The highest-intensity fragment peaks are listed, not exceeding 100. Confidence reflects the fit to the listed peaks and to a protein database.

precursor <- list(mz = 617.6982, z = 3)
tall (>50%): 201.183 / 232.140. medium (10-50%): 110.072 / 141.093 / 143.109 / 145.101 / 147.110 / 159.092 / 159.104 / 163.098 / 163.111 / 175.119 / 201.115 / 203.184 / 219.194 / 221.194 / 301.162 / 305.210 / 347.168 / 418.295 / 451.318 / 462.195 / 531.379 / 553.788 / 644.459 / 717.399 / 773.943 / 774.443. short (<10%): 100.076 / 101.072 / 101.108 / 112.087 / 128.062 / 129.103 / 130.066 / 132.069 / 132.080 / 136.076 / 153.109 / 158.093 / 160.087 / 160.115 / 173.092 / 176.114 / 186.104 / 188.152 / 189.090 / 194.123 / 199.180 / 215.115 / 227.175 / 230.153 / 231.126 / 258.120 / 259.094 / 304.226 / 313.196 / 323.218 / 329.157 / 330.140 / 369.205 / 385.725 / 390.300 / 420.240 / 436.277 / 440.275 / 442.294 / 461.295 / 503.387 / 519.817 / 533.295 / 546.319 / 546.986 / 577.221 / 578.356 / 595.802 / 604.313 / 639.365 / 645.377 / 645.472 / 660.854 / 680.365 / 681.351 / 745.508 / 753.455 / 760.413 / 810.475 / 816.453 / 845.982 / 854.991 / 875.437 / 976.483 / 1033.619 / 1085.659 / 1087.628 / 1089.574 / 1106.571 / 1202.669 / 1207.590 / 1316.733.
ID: (+304.21)-ILITPK(+304.21)DDN(+0.98)GR
Estimated probability: 0.99
PTMs: an iTRAQ 8-plex tag on the N-terminus, an iTRAQ 8-plex tag on K6 and deamidation on N9
Chemical formula: C67[13C]14H139N21[15N]2O25
Explained intensity: 37%
Cleavages seen: 9 of 10
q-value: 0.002
Peak labels: 112.087: imm. R-NH3 | 158.093: y1-NH3+ | 175.119: y1+ | 215.115: y2-NH3+ | 232.140: y2+ | 305.210: intact tag | 329.157: y3-H2O+ | 330.140: y3-NH3+ | 347.168: y3+ | 390.300: a1+ | 418.295: b1+ | 462.195: y4+ | 503.387: a2+ | 531.379: b2+ | 553.788: y7++ | 577.221: y5+ | 595.802: y8-NH3++ | 604.313: y8++ | 644.459: b3+ | 660.854: y9++ | 717.399: y10++ | 745.508: b4+ | 760.413: internal PK(+304.21)DD | 810.475: b9++ | 875.437: internal PK(+304.21)DDN(+0.98) | 1106.571: y7+

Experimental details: Experimental condition: organism: Mus musculus; strain: C57BL/6; material: circulating small extracellular vesicles from blood; extract: ultracentrifugation-purified small extracellular vesicles, tryptic peptides; diet: control diet and high fat diet samples mixed (iTRAQ). Digestion enzyme: trypsin. Measured on Q Exactive.